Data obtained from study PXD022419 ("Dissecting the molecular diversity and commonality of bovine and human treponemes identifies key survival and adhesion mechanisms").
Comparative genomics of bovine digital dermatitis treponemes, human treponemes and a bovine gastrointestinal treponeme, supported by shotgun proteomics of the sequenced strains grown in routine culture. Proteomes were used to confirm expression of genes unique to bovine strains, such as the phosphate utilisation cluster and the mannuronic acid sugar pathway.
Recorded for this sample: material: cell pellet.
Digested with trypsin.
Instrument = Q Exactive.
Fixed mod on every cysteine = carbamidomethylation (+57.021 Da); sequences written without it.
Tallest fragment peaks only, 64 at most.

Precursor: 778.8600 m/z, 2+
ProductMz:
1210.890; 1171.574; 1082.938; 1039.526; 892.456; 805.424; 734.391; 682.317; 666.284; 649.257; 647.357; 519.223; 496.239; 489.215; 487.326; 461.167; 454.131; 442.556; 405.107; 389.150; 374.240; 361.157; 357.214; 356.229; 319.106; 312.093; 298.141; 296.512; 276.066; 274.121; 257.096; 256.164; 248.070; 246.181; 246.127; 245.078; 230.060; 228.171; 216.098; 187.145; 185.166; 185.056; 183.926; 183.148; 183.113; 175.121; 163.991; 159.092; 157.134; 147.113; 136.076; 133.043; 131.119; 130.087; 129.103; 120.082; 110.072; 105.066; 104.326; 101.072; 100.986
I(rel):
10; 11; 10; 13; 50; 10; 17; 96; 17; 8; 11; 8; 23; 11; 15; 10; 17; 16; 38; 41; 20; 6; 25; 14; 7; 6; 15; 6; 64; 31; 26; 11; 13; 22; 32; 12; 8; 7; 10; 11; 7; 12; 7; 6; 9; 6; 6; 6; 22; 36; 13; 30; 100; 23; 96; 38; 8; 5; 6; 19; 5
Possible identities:
  LCDEFSASCIQVK 99%
PTMs: only the fixed ones | Formula: C65H105N17O23S2 | Calculated mass: 1555.7011 Da | Precursor error: +2.8 ppm | Matched intensity: 50% | Cleavages seen: 11 of 12 | Protein match: UDP-N-acetylmuramoyl-tripeptide--D-alanyl-D-alanine ligase (murF, A0AAE6IUV5) | Location: 88-100 | Measured neutral mass: 1555.705 Da
What each peak is:
- 129.103: y1-H2O
- 892.456: y8
- 389.150: b3
- 405.107: int. CDE
- 120.082: immonium F
- 147.113: y1
- 246.127: a2
- 274.121: b2
- 133.043: immonium C(cam)
- 357.214: y3-NH3
- 130.087: y1-NH3
- 246.181: y2
- 374.240: y3
- 101.072: immonium Q
- 734.391: y6
- 487.326: y4
- 356.229: y3-H2O
- 1039.526: y9
- 489.215: int. SCIQ
- 647.357: y5
- 805.424: y7
- 228.171: y2-H2O
- 319.106: int. ASC
- 361.157: a3